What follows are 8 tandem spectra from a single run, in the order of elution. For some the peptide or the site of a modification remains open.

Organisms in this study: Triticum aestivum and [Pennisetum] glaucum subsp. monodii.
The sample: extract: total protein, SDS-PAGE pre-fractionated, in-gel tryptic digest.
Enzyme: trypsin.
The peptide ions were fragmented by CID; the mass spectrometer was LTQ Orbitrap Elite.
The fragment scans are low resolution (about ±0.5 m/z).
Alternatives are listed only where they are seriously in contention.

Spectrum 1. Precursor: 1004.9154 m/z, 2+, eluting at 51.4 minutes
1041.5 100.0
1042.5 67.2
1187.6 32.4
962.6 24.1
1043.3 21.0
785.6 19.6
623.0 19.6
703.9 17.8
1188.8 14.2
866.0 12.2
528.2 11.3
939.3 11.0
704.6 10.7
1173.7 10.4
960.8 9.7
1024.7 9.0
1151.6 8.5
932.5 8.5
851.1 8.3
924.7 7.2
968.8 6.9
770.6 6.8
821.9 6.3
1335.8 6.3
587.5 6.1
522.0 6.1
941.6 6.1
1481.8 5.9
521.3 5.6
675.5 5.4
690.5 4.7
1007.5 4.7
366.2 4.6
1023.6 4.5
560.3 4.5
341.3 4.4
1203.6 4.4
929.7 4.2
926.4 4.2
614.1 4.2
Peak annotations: no assignments
Hits: no peptide assigned

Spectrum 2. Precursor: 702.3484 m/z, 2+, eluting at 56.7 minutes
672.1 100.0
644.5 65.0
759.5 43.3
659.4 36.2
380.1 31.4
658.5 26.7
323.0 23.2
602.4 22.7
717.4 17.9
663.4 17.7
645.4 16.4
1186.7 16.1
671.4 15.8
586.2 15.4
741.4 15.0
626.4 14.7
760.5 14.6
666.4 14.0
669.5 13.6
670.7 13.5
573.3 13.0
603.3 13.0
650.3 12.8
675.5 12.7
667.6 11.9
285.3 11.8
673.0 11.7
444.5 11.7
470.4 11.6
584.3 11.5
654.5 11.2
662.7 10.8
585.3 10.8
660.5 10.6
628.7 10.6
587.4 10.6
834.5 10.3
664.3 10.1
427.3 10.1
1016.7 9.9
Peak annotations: no assignments
Hits: unassigned

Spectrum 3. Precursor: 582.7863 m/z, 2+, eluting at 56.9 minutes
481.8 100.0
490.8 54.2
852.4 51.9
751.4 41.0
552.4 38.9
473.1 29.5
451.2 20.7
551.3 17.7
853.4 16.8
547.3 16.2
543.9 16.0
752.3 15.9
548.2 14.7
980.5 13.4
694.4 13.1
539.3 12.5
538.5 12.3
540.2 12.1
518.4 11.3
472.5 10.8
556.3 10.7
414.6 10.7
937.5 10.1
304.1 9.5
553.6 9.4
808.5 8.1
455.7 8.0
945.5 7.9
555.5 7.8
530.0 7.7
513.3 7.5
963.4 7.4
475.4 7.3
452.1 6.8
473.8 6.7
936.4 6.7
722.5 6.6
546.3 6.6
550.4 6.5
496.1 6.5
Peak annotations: 304.1 (y2), 451.2 (y3), 694.4 (y5), 751.4 (y6), 852.4 (y7), 980.5 (y8), 490.8 (y8++), 547.3 (y9++), 963.4 (y8-NH3), 481.8 (y8-H2O++), 452.1 (y3 isotope), 752.3 (y6 isotope), 853.4 (y7 isotope)
Hits:
* ALQTGNEFER (0.99)
Chemical formula: C49H77N15O18 | Calculated monoisotopic mass: 1163.5571 Da | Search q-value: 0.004

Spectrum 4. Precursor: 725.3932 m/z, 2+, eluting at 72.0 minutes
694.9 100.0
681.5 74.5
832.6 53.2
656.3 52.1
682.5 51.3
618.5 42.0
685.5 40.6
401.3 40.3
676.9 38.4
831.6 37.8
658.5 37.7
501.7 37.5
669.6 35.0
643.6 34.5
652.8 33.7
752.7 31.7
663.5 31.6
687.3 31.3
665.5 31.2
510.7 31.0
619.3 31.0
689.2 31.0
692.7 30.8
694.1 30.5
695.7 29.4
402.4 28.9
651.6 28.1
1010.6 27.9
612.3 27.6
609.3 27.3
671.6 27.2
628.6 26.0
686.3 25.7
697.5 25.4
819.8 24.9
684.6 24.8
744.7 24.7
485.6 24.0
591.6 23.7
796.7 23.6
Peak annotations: no assignments
Hits: not identified

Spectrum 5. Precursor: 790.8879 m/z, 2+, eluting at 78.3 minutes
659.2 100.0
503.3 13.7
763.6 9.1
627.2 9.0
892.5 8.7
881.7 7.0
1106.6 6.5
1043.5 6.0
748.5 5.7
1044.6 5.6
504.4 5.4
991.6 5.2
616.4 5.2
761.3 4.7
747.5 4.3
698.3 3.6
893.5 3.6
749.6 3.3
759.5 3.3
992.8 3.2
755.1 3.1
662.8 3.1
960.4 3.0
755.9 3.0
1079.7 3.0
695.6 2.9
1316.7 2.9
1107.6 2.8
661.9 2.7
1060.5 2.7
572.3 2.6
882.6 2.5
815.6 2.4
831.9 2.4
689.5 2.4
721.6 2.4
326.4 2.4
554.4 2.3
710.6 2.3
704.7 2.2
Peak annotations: 503.3 (y5), 616.4 (y6), 763.6 (y7), 892.5 (y8), 991.6 (y9), 1106.6 (y10), 1316.7 (y12), 659.2 (y12++), 689.5 (b6), 572.3 (b5-H2O), 1060.5 (b9-H2O), 504.4 (y5 isotope), 893.5 (y8 isotope), 1107.6 (y10 isotope)
Hits:
* YTPLDVEM[+15.9949]LPSSGR (0.95)
Chemical formula: C68H109N17O24S | Calculated monoisotopic mass: 1579.7552 Da | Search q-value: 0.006

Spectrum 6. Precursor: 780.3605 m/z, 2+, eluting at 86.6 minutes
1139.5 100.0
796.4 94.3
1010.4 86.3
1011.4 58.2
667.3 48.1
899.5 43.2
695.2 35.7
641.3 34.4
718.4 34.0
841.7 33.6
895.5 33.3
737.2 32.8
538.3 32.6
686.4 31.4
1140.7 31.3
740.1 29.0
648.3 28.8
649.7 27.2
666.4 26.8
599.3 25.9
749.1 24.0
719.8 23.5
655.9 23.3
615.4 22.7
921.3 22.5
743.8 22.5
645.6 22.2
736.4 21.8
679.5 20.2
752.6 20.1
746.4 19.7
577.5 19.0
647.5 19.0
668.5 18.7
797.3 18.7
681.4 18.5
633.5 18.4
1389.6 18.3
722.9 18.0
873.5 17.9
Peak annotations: 538.3 (y4), 667.3 (y5), 796.4 (y6), 895.5 (y7), 1010.4 (y8), 1139.5 (y9), 1389.6 (y11), 695.2 (y11++), 746.4 (b7-H2O), 797.3 (y6 isotope), 1011.4 (y8 isotope), 1140.7 (y9 isotope)
Hits:
* GLSYEDVEEDLYK (0.98)
Chemical formula: C69H102N14O27 | Calculated monoisotopic mass: 1558.7039 Da | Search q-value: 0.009

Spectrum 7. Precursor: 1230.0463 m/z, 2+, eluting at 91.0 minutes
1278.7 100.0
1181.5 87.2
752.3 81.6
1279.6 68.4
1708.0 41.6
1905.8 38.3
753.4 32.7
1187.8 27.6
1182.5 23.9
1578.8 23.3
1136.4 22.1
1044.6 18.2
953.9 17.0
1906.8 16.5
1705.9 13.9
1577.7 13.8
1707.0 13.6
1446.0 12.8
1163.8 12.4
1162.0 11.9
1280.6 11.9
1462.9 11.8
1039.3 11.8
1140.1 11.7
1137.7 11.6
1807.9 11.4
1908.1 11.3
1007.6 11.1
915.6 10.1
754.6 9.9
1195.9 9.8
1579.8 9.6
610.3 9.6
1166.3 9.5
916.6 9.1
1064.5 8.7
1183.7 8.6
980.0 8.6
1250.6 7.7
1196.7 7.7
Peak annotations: 1181.5 (y12), 1708.0 (y18), 752.3 (b5), 1007.6 (b8), 1136.4 (b9), 1278.7 (b11), 1577.7 (b14), 1705.9 (b16), 1905.8 (b18), 1250.6 (a11), 753.4 (b5 isotope), 1182.5 (y12 isotope), 1279.6 (b11 isotope), 1707.0 (b16 isotope), 1906.8 (b18 isotope)
Hits:
* YRWMDPSAEAAP[+15.9949]ADGATVGLSDY (0.25)

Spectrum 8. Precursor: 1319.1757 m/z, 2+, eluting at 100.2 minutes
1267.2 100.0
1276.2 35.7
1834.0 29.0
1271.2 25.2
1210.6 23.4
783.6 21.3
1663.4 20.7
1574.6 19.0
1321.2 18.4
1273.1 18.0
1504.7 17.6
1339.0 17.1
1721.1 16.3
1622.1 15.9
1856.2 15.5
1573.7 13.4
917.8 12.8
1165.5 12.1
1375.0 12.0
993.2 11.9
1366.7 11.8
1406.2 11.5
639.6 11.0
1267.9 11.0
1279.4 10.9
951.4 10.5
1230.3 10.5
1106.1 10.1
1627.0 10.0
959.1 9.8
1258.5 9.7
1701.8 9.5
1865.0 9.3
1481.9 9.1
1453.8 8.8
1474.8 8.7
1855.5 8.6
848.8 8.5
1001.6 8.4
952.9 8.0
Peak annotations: 1375.0 (y14), 783.6 (b7), 1573.7 (b15-H2O), 1574.6 (b15-NH3), 1701.8 (b17-H2O)
Hits:
* NVAQQQNPNAPTSQLAGLTLSDGIIS (0.55)